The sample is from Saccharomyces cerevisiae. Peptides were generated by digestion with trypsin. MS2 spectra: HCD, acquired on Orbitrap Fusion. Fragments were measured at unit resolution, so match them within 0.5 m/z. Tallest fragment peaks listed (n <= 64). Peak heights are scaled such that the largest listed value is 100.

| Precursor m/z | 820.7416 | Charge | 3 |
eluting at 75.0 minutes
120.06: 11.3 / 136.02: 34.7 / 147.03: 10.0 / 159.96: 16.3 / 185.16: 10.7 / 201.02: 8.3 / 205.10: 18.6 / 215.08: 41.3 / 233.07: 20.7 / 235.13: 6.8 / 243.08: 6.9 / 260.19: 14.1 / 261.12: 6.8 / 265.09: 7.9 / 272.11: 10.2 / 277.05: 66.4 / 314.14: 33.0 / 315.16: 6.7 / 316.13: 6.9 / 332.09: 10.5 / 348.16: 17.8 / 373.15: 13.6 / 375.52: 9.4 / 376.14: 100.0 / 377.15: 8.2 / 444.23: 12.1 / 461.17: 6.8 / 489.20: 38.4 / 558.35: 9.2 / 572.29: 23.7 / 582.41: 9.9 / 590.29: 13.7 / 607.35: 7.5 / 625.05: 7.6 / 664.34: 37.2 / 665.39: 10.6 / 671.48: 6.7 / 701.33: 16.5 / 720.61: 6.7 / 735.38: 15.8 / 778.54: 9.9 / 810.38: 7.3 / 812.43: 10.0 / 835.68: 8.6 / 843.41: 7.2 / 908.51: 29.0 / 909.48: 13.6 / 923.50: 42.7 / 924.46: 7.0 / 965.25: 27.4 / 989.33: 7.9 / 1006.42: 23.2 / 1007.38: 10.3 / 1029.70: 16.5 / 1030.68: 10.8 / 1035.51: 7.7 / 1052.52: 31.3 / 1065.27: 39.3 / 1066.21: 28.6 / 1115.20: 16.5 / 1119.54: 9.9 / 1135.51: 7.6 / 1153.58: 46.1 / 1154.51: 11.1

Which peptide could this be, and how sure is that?
MTVAELFLDIHAIYEEQQGSR(+10.01) [confident]

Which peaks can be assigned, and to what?
Imm-F at 120.06; Imm-Y at 136.02; y1 at 185.16; a2 at 205.10; b2-H2O at 215.08; b2 at 233.07; y2 at 272.11; b3-H2O at 314.14; b3 at 332.09; b10-H2O^2+ at 558.35; y11^2+ at 664.34; b12^2+ at 671.48; y13^2+ at 778.54; y7 at 843.41; y15^2+ at 908.51; y16^2+ at 965.25; y8-NH3 at 989.33; y8 at 1006.42; y8 isotope at 1007.38; y17^2+ at 1029.70; y18^2+ at 1065.27; y9 at 1119.54

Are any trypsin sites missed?
Missed sites: 0.